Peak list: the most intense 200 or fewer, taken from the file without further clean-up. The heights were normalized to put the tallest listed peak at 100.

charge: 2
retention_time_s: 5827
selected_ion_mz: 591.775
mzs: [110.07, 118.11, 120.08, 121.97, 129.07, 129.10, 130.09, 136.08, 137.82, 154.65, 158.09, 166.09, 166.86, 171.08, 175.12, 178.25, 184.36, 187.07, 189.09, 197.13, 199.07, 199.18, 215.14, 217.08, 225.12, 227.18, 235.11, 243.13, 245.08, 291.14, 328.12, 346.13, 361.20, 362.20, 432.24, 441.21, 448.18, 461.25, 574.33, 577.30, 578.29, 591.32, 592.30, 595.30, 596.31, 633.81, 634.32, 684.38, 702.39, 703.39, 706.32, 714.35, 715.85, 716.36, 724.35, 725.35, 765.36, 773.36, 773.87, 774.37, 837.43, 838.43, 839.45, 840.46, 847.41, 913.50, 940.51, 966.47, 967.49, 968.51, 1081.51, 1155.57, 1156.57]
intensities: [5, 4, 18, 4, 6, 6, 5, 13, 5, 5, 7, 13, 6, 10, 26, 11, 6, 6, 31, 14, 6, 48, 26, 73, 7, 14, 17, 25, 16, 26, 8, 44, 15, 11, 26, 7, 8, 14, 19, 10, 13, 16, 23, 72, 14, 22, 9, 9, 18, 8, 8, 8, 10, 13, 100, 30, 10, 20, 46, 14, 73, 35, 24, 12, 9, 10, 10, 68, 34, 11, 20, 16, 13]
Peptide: TDELEYAWR - very strong
Modifications: none
Explained intensity: 53%
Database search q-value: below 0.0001
From protein: Glucose-6-phosphate 1-dehydrogenase (gspd-1, Q27464)
Organism: Caenorhabditis elegans
Fragment ions:
136.08  Imm-Y
158.09  y1-NH3
175.12  y1
189.09  a2
199.07  b2-H2O
215.14  internal EL-CO
217.08  b2
225.12  internal EL-H2O
235.11  internal YA
243.13  internal EL
245.08  internal DE
328.12  b3-H2O
346.13  b3
361.20  y2
432.24  y3
595.30  y4
596.31  y4 M+1
724.35  y5
725.35  y5 M+1
837.43  y6
838.43  y6 M+1
966.47  y7
1081.51  y8
Likely co-fragmented peptide: LIDFQGMQHQIGQTR [z=3] - b2 227.18, y4 461.25, y5 574.33, y6 702.39, y7 839.45, y10 1155.57

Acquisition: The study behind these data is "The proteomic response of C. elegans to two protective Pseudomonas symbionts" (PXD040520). organism=Caenorhabditis elegans. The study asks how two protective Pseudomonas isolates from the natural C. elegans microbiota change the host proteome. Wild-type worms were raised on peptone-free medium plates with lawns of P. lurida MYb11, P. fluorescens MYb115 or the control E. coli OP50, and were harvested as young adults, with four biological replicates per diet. Enzymatic digestion was performed using trypsin. Recorded with HCD fragmentation (instrument: Orbitrap Fusion Lumos).